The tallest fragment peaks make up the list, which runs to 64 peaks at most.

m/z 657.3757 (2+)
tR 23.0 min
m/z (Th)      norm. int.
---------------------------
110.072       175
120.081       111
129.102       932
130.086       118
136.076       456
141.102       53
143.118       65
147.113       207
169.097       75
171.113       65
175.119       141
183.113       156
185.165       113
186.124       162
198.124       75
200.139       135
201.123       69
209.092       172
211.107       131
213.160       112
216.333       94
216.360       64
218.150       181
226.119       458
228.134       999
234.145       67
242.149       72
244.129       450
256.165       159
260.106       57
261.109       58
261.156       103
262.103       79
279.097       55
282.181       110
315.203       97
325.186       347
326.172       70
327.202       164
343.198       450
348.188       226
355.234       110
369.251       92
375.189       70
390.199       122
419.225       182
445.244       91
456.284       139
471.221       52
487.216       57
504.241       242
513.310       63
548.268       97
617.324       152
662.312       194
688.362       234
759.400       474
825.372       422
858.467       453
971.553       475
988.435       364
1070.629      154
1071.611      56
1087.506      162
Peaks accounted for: 129.102 [y1-H2O], 130.086 [y1-NH3], 143.118 [int(VA-CO)], 147.113 [y1], 171.113 [int(VA)], 185.165 [int(VI-CO)], 200.139 [y2-H2O], 201.123 [y2-NH3], 213.160 [int(VI)], 218.150 [y2], 226.119 [b2-H2O], 242.149 [int(VAA)], 244.129 [b2], 256.165 [int(AAI)], 315.203 [a3], 325.186 [b3-H2O], 326.172 [b3-NH3], 343.198 [b3], 355.234 [int(IVAA)], 390.199 [y4], 456.284 [b4], 487.216 [y5-NH3], 504.241 [y5], 617.324 [y6], 688.362 [y7], 759.400 [y8], 858.467 [y9], 971.553 [y10], 1070.629 [y11]
Putative peptide: DKVIVAAINGDAK
Match probability: 0.99
Precursor error: +1.4 ppm; Share of listed intensity explained: 54%; Protein: Expressed conserved protein (EmuJ_000756700, A0A068YCT4); Taxon: Echinococcus multilocularis; Neutral mass: 1312.737 Da
Apparently also in the isolation window: INVYYNEASGGK (2+), giving 228.134 [b2], 261.156 [y3], 327.202 [b3], 348.188 [y4], 419.225 [y5], 548.268 [y6], 662.312 [y7], 825.372 [y8], 988.435 [y9], 1087.506 [y10]

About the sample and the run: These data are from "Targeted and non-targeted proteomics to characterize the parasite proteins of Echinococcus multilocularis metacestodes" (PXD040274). The sample under study is from Echinococcus multilocularis. Sample details: material: metacestode vesicle tissue; method: nanoLC C18, Q Exactive, data-dependent label-free. For digestion, trypsin was used. Frag. method: HCD.